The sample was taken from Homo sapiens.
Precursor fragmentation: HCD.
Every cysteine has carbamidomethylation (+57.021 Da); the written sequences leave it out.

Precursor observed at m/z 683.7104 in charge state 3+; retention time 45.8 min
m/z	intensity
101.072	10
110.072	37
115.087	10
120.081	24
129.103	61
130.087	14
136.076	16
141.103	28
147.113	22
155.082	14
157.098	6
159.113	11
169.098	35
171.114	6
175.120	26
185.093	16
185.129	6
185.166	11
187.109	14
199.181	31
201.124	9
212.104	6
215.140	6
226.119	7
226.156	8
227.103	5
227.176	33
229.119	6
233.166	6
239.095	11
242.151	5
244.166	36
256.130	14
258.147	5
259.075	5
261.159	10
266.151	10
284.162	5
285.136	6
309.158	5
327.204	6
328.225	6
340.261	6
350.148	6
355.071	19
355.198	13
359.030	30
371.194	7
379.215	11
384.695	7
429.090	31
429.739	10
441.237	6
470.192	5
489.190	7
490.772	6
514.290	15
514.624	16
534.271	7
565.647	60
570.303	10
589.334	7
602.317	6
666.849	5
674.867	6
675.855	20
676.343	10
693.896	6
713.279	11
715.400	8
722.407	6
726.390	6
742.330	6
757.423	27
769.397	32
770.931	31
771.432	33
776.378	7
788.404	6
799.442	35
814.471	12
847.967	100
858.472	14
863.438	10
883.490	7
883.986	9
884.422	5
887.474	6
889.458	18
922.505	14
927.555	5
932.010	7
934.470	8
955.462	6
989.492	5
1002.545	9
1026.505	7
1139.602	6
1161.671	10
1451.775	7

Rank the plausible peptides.
VSPAPGPGPQPHLVITEQPK (confidence 99%)

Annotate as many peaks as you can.
101.072	immonium Q
110.072	immonium H
129.103	y(1)-H2O
130.087	y(1)-NH3
147.113	y(1)
159.113	a(2)
169.098	b(2)-H2O
187.109	b(2)
212.104	internal GPG
226.119	internal APG
226.156	y(2)-H2O
244.166	y(2)
256.130	internal SPA
266.151	b(3)-H2O
284.162	b(3)
309.158	internal PGPG
327.204	a(4)
355.198	b(4)
534.271	internal PGPGPQ
602.317	y(5)
693.896	y(12)²⁺
715.400	y(6)
722.407	y(13)²⁺
770.931	y(14)²⁺
771.432	y(14)²⁺ isotope
799.442	y(15)²⁺
814.471	y(7)
847.967	y(16)²⁺
883.490	y(17)²⁺
883.986	y(17)²⁺ isotope
927.555	y(8)
932.010	y(18)²⁺
1161.671	y(10)

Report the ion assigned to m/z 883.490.
At m/z 883.490 the ion is y(17)²⁺, which denotes the last 17 residues (APGPGPQPHLVITEQPK), charge 2+.